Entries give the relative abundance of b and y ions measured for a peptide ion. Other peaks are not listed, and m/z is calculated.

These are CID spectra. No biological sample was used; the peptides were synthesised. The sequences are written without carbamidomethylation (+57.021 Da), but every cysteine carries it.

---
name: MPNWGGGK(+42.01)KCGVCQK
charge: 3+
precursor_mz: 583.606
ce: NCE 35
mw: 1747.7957
mass_to_charge: [229.101,343.143,376.165,435.202,440.212,525.265,529.223,534.270,553.776,591.292,610.797,703.837,751.323,760.858,801.852,809.385,870.393,879.418,998.488]
h: [20,30,20,30,20,30,40,90,20,30,240,230,70,400,40,999,20,10,10]
ion: ["b2","b3","y6++","y3","y7++","y8++","b4","y4","y9++","y5","y11++","y12++","y6","y13++","b14++","y14++","b8","y7","b9"]

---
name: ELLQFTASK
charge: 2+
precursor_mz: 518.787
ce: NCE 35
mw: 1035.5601
mass_to_charge: [234.145,243.134,277.153,305.182,341.182,356.218,397.724,406.230,454.266,484.277,553.298,631.345,681.357,732.393,794.441,803.430,890.462]
h: [140,140,50,170,50,70,300,430,80,90,999,40,380,20,240,10,20]
ion: ["y2","b2","y5++","y3","y6++","b3","y7++","y4","y8++","b4","y5","b5","y6","b6","y7","b7","b8"]

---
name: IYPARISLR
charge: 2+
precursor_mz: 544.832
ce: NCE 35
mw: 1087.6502
mass_to_charge: [175.119,277.155,288.203,322.714,357.719,358.232,374.207,375.235,401.235,406.759,445.245,457.777,488.319,601.346,644.420,714.430,715.457,801.462,812.510,914.546]
h: [180,100,50,10,10,20,10,60,10,999,10,30,500,70,30,20,30,50,240,270]
ion: ["y1","b2","y2","y5++","b6++","y6++","b3","y3","b7++","y7++","b4","b8++","y4","b5","y5","b6","y6","b7","y7","b8"]

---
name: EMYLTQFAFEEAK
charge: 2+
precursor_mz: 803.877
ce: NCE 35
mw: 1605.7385
mass_to_charge: [261.090,347.193,424.154,476.235,535.761,537.238,592.303,623.304,638.285,673.835,694.341,739.355,766.344,841.409,913.412,969.468,984.450,1070.515,1131.518,1183.599,1260.561,1346.663,1389.603,1460.640]
h: [30,60,100,200,20,60,60,390,70,290,430,40,130,709,110,579,130,999,80,230,70,140,40,40]
ion: ["b2","y3","b3","y4","y9++","b4","y10++","y5","b5","y11++","y6","y12++","b6","y7","b7","y8","b8","y9","b9","y10","b10","y11","b11","b12"]

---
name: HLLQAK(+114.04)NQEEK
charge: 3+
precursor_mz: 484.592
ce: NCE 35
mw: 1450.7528
mass_to_charge: [147.113,246.650,251.150,276.155,282.169,324.153,364.234,403.238,405.198,445.222,460.259,492.293,524.288,533.257,544.770,563.330,588.810,601.312,647.299,653.331,657.854,805.468,889.437,960.474,1088.533]
h: [80,140,270,330,40,30,130,330,180,230,460,340,180,230,120,749,340,210,999,210,270,70,60,60,10]
ion: ["y1","b4++","b2","y2","b5++","y5++","b3","b6++","y3","y6++","b7++","b4","b8++","y4","y8++","b5","b9++","y9++","y5","b10++","y10++","b6","y6","y7","y8"]

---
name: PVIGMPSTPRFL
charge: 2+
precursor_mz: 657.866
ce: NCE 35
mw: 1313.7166
mass_to_charge: [197.128,310.213,367.234,409.232,474.752,498.274,532.324,559.805,592.318,595.327,609.339,633.372,682.359,720.404,783.407,817.457,948.497,1005.519,1118.603]
h: [30,50,80,40,10,230,100,40,20,30,20,20,10,30,30,999,80,190,170]
ion: ["b2","b3","b4","y7++","y8++","b5","y4","y10++","b11++","b6","y11++","y5","b7","y6","b8","y7","y8","y9","y10"]

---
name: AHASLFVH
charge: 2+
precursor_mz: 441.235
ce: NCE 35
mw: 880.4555
mass_to_charge: [156.077,209.103,255.145,280.140,367.172,402.214,405.716,480.257,515.298,602.330,627.325,673.367,726.393]
h: [253,718,56,211,28,56,436,42,42,310,84,999,324]
ion: ["y1","b2","y2","b3","b4","y3","y7++","b5","y4","y5","b6","y6","b7"]

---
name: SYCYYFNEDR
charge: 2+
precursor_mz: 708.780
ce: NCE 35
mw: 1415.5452
mass_to_charge: [251.103,290.146,411.133,419.188,533.231,574.197,583.732,665.264,680.300,737.260,843.363,884.328,998.371,1006.427,1127.414,1166.457,1242.441]
h: [40,40,260,30,160,170,999,90,390,90,909,70,20,380,20,210,30]
ion: ["b2","y2","b3","y3","y4","b4","y8++","y9++","y5","b5","y6","b6","b7","y7","b8","y8","b9"]

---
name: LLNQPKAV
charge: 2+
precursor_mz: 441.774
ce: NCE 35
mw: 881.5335
mass_to_charge: [189.123,227.175,317.218,328.690,341.218,383.235,385.232,414.271,469.277,542.330,566.330,656.373,694.425,765.462,769.457]
h: [80,330,10,140,80,170,40,480,200,100,10,999,120,180,50]
ion: ["y2","b2","y3","y6++","b3","b7++","y7++","y4","b4","y5","b5","y6","b6","b7","y7"]